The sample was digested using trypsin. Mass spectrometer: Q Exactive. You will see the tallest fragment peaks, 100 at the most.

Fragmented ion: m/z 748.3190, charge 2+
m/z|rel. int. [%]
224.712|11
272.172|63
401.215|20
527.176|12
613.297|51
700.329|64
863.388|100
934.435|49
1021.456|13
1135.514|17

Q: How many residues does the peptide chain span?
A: The peptide is 14 residues long.

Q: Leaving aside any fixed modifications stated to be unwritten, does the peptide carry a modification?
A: None to report.

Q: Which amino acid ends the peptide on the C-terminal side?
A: The residue is arginine (R).

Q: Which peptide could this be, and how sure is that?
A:
1. SGSENSAYSPDEPR (99%)

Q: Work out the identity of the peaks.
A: 272.172 (y2), 401.215 (y3), 613.297 (y5), 700.329 (y6), 863.388 (y7), 934.435 (y8), 1021.456 (y9), 1135.514 (y10)